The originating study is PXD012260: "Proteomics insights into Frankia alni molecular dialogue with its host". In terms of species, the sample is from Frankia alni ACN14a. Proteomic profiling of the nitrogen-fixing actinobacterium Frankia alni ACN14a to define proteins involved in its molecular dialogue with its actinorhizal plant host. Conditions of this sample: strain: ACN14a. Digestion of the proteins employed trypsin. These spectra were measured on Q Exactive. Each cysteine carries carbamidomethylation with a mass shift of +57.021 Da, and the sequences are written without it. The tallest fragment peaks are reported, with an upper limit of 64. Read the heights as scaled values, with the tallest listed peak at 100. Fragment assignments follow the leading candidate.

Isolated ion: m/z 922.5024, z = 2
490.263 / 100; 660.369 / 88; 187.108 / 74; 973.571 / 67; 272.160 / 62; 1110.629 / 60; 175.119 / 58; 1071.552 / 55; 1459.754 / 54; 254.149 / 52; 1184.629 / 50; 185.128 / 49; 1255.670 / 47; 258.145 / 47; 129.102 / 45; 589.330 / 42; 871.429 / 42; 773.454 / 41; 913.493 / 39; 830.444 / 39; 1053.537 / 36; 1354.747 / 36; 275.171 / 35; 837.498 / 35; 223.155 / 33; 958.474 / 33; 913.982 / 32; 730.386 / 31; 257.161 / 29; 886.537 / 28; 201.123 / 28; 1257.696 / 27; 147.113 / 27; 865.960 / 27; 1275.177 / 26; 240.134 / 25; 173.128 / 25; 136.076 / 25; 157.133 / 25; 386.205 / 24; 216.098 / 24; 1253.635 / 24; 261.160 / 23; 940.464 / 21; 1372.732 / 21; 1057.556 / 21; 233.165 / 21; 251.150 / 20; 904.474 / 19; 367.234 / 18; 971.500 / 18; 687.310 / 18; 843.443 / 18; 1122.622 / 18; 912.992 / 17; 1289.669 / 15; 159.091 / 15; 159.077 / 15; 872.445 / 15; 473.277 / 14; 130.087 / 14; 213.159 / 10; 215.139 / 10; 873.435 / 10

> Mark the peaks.
147.113 = y1, 275.171 = y2, 490.263 = y4, 589.330 = y5, 660.369 = y6, 773.454 = y7, 886.537 = y8, 973.571 = y9, 1110.629 = y10, 1257.696 = y11, 1372.732 = y12, 1459.754 = y13, 730.386 = y13^2+, 830.444 = y15^2+, 865.960 = y16^2+, 185.128 = b2, 272.160 = b3, 871.429 = b8, 958.474 = b9, 1071.552 = b10, 1184.629 = b11, 1255.670 = b12, 1354.747 = b13, 129.102 = y1-H2O, 130.087 = y1-NH3, 257.161 = y2-H2O, 258.145 = y2-NH3, 386.205 = y3-NH3, 254.149 = b3-H2O, 367.234 = b4-H2O, 940.464 = b9-H2O, 1053.537 = b10-H2O, 157.133 = a2, 843.443 = a8, 913.493 = parent-H2O^2+, 913.982 = parent-NH3^2+, 159.077 = internal AS, 173.128 = internal SI-CO, 187.108 = internal VS, 201.123 = internal SI, 216.098 = internal SQ

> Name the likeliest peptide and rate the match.
IASISDFHSLIAVSQQK (firm, 99%)

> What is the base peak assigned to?
That peak, m/z 490.263, is y4: the last 4 residues (SQQK), charge 1+.